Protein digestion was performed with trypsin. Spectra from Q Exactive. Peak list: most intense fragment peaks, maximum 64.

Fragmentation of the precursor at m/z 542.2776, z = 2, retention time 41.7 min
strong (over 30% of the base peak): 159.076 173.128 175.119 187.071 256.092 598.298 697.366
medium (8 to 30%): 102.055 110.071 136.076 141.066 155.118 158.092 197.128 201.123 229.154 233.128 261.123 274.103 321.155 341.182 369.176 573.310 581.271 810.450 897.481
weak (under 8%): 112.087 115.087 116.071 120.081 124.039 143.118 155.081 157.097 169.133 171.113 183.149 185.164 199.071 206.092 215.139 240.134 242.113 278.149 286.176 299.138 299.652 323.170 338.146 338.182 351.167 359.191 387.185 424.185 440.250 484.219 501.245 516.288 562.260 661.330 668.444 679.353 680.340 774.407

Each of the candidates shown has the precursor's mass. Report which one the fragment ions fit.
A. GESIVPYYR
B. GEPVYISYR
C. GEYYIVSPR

A fits best.

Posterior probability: 0.99
Identified fragments:
175.119: y1
338.182: y2
501.245: y3
598.298: y4
299.652: y4(2+)
697.366: y5
810.450: y6
897.481: y7
187.071: b2
274.103: b3
387.185: b4
158.092: y1-NH3
321.155: y2-NH3
484.219: y3-NH3
581.271: y4-NH3
680.340: y5-NH3
256.092: b3-H2O
369.176: b4-H2O
159.076: a2
359.191: a4
169.133: int. VP-CO
173.128: int. SI-CO
197.128: int. VP
201.123: int. SI
233.128: int. PY-CO
261.123: int. PY
424.185: int. PYY
102.055: Imm-E
112.087: Imm-R-NH3
136.076: Imm-Y